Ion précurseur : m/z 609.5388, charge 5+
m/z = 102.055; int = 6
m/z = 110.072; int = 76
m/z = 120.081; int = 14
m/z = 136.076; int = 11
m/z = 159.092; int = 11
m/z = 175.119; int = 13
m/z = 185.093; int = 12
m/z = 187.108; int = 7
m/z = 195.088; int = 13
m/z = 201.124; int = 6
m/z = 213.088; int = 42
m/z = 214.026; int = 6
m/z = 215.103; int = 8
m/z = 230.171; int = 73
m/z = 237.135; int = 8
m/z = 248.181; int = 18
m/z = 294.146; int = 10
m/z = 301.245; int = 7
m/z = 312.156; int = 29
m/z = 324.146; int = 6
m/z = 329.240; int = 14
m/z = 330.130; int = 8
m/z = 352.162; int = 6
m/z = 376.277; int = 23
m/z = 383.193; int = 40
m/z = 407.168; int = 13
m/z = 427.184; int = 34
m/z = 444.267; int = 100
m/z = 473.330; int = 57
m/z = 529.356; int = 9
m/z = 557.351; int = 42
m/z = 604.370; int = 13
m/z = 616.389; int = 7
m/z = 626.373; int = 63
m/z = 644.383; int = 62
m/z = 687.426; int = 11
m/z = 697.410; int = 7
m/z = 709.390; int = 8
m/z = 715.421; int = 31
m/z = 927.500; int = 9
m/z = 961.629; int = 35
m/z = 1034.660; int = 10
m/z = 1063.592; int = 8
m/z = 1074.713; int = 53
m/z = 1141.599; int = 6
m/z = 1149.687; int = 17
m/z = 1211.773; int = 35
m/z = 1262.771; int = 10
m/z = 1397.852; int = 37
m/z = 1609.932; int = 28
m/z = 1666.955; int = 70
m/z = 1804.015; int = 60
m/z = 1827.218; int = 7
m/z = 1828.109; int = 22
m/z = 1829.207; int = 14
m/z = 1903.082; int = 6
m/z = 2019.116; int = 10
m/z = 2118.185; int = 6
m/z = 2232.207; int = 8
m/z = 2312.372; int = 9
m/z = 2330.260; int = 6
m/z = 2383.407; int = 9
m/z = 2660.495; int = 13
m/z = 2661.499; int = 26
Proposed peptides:
1. [+229.1629]-VDISAPDVDVHGPDWHLK[+229.1629]MPK[+229.1629], probability 99%
Modifications: a TMT 6/10/11-plex tag on the N-terminus, a TMT 6/10/11-plex tag on K18 and a TMT 6/10/11-plex tag on K21
Elemental formula: C130[13C]12H222N31[15N]3O37S
Monoisotopic mass: 3042.6569 Da
Precursor error: +0.2 ppm
Share of listed intensity explained: 82%
Backbone bonds with an ion: 18 of 20
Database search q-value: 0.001
Protein's organism: Homo sapiens
Neutral mass: 3042.658 Da
Order not fixed by the main ion series: V8-D9, P13-D14
Peaks accounted for: b2+ 444.267 | immonium H 110.072 | cleaved tag 230.171 | y10+ 1666.955 | b4-H2O+ 626.373 | b4+ 644.383 | y11+ 1804.015 | y2+ 473.330 | y5+ 1074.713 | b3+ 557.351 | int PD 213.088 | int APDV 383.193 | y7+ 1397.852 | y6+ 1211.773 | y4+ 961.629 | int PDVD 427.184 | b5+ 715.421 | int PDV 312.156 | y9+ 1609.932 | y1+ 376.277 | b1+ 329.240 | int HGPD 407.168 | y3+ 604.370 | int HG 195.088 | int PD-CO 185.093 | a5+ 687.426 | immonium W 159.092 | b7+ 927.500 | a3+ 529.356 | int DVD 330.130 | y15+ 2232.207 | int DV 215.103 | int VH 237.135 | int DV-CO 187.108 | b5-H2O+ 697.410 | a4+ 616.389 | a1+ 301.245 | int WH 324.146 | b9+ 1141.599 | int DVH 352.162 | int IS 201.124 | y12+ 1903.082

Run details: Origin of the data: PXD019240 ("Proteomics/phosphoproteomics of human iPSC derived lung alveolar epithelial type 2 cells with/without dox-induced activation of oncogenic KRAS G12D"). Source species: Homo sapiens. Sample conditions: strain: iPSC line with NKX2-1 GFP and SFTPC tdTomato reporters; material: iPSC-derived alveolar epithelial type 2 cells; genotype: doxycycline-inducible KRAS G12D in AAVS1; extract: whole proteome; tmt mix: doxycycline vs vehicle. The protease used was trypsin. The mass spectrometer was Q Exactive HF-X. The software merged each recognised isotope cluster into one peak at charge 1.